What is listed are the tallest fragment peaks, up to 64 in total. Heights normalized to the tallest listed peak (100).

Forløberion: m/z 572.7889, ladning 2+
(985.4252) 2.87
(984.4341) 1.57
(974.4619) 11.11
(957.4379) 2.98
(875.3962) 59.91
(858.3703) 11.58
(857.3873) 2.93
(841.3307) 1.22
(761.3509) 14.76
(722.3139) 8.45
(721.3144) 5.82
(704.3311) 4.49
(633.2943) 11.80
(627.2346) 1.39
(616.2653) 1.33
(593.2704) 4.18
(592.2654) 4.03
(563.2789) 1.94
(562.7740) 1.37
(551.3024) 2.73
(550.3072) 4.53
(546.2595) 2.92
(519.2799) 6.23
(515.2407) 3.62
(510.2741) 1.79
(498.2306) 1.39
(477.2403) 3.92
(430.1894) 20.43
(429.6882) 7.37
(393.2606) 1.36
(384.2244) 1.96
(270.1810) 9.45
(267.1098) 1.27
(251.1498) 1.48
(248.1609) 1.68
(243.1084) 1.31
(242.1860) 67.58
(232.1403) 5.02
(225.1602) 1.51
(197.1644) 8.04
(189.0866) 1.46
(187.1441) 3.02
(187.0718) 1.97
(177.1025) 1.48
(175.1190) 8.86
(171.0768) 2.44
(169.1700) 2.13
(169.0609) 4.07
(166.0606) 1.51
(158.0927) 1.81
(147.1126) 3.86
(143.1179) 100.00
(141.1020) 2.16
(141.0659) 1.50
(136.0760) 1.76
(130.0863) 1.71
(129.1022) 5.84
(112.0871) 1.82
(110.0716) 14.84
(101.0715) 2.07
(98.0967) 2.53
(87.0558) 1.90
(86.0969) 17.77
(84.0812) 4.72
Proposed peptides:
* [Carbamidomethyl]-LVNGASANEGR (0.85)
* anything else (0.15)
Formula: C45H77N17O18
Calculated mass: 1143.5632 Da
Precursor error: -0.0 ppm
Residues the ladder does not order: A7-E9
Ion assignments:
mz,ion
143.1179,a1
242.1860,a2
875.3962,y9
86.0969,L/I immonium
761.3509,y8
633.2943,y6
858.3703,y9-NH3
974.4619,y10
270.1810,b2
175.1190,y1
429.6882,y9-NH3++
232.1403,y2
704.3311,y7
169.0609,int EG-H2O
957.4379,y10-NH3
857.3873,y9-H2O
546.2595,y5
187.0718,int EG
384.2244,b3
87.0558,N immonium
112.0871,R-NH3 immonium
158.0927,y1-NH3
616.2653,y6-NH3
243.1084,int NGA

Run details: Enzyme: trypsin. MS2 spectra: HCD, acquired on Q Exactive.